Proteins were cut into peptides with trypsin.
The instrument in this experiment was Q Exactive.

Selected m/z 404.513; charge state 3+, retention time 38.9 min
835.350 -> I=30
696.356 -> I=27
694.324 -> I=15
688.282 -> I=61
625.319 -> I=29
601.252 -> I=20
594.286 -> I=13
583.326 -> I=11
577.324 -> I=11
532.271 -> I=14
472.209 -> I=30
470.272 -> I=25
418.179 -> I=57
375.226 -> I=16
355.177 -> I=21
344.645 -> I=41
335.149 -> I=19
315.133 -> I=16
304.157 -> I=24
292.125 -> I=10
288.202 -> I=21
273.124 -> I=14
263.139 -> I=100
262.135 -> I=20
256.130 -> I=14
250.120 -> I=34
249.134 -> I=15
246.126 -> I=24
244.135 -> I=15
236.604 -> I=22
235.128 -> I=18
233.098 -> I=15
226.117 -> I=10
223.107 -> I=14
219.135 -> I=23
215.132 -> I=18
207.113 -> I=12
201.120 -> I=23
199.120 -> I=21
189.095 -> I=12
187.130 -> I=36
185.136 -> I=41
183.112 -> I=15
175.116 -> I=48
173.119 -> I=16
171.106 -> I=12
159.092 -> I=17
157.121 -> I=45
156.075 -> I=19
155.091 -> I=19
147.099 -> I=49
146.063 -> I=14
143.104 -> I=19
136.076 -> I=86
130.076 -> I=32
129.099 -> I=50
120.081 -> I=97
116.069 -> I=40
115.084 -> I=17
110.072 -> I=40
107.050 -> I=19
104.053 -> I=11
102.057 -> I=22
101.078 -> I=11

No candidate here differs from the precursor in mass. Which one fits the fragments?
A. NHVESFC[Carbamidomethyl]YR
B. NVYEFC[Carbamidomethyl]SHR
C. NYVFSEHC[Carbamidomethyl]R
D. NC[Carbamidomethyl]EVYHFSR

It's C: NYVFSEHC[Carbamidomethyl]R. Matches among the b and y ions: 1 for A, 3 for B, 9 for C and 2 for D.

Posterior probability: 99%
Peaks accounted for: imm H = 110.072 | imm F = 120.081 | imm Y = 136.076 | y1 = 175.116 | y3(2+) = 236.604 | a2 = 250.120 | y4-H2O(2+) = 292.125 | y2 = 335.149 | y5(2+) = 344.645 | y6(2+) = 418.179 | y3 = 472.209 | y4 = 601.252 | y5 = 688.282 | y6 = 835.350